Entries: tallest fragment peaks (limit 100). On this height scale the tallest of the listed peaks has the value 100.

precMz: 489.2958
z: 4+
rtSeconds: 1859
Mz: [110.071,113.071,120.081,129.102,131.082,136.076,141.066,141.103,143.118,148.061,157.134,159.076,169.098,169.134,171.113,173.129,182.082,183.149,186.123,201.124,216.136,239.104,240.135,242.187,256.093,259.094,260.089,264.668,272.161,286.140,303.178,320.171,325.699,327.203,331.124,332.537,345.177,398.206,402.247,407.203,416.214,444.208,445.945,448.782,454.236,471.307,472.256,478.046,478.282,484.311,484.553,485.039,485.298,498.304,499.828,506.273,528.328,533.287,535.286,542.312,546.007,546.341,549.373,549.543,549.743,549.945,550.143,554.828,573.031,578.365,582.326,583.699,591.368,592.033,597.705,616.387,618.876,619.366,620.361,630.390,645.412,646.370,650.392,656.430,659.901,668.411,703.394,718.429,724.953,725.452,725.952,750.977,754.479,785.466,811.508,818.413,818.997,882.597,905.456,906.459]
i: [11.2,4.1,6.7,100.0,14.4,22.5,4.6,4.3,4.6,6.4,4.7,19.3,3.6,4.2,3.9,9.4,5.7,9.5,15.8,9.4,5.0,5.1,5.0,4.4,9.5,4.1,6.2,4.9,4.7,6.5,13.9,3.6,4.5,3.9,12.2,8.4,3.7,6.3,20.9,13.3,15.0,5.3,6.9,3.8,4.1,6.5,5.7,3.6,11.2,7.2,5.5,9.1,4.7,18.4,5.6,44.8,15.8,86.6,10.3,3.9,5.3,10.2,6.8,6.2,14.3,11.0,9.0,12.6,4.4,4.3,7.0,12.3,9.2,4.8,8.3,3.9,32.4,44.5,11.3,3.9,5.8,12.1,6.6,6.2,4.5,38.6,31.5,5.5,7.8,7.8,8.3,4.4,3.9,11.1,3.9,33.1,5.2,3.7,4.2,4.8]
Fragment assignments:
182.082	y(1) +Y
239.104	y(2) +G
454.236	y(4) +SK
582.326	y(5) +K
554.828	y(10)^2
618.876	y(11)^2 +K
668.411	y(12)^2 +V
445.945	y(12)^3
724.953	y(13)^2 +I
320.171	b(2) +RY
407.203	b(3) +S
506.273	b(4) +V
619.366	b(5) +I
718.429	b(6) +V
630.390	b(11)^2
750.977	b(13)^2 +IK
659.901	y(12)-NH3^2
485.039	precursor-NH3^4
471.307	internal-VKSR
136.076	imm Y
725.452	y(13)^2 M+1
725.952	y(13)^2 M+2
Assignment: RYSVIVKSRGIIKSKGY [very high]
Molecular formula: C89H152N26O23; Monoisotopic mass: 1953.1524 Da; Precursor error: +0.9 ppm; Matched intensity: 27%; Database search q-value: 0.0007; Protein's organism: Homo sapiens
Probably mixed in: ASDGIMVARG (2+, m/z 488.75): b(2) 159.076, y(3) 303.178, b(4) 331.124, y(4) 402.247, b(5) 444.208, y(5) 533.287, y(6) 646.370, y(7) 703.394, y(9) 905.456

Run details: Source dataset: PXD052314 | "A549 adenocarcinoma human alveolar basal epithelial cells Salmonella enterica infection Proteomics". Organisms in this study: Escherichia coli and Homo sapiens. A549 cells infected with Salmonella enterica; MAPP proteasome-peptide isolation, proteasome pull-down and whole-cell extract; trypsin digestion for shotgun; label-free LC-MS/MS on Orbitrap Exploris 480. The sample: strain: A549; material: cells. No protease digestion was performed before the peptides were measured. Instrument = Orbitrap Exploris 480; fragmentation = HCD.